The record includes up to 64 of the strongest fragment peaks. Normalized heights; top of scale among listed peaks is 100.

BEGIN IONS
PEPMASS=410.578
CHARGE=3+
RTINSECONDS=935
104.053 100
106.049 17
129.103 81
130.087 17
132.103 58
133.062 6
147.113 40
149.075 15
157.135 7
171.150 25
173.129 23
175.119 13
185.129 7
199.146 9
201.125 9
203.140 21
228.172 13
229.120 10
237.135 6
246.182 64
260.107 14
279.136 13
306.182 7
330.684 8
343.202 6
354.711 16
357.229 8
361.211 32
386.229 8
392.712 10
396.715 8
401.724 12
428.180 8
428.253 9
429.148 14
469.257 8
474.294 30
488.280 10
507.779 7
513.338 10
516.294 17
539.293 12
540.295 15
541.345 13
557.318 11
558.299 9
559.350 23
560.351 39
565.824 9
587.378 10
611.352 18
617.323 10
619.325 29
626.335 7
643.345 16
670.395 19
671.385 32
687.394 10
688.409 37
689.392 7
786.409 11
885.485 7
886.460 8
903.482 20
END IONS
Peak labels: 147.113 -> y1, 246.182 -> y2, 361.211 -> y3, 474.294 -> y4, 587.378 -> y5, 903.482 -> y8, 516.294 -> y9++, 565.824 -> y10++, 199.146 -> b2, 643.345 -> b6, 129.103 -> y1-H2O, 130.087 -> y1-NH3, 228.172 -> y2-H2O, 343.202 -> y3-H2O, 886.460 -> y8-NH3, 507.779 -> y9-NH3++, 557.318 -> y10-NH3++, 171.150 -> a2, 428.253 -> int SNLI
Candidate: VVKDSNLIDVK (99%)
Mods: none | Monoisotopic mass: 1228.7027 Da | Bond coverage: 8 of 10 | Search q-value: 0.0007 | Protein match: Uncharacterized protein involved in exopolysaccharide biosynthesis (SAMN02745219_03211, A0A1M6LQ02) | Location: 140-150 | Measured neutral mass: 1228.712 Da | Termini: one end was not made by the enzyme

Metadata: Taxonomy: Desulfofundulus sp. TPOSR. Sample details: strain: TPOSR (DSM 110707); genome: GCF_011393055.1; material: cells; treatment: methanol (20 mM) as electron donor; time: mid-exponential phase. Digestion of the proteins employed trypsin. MS/MS on Orbitrap Exploris 480, fragmentation by HCD.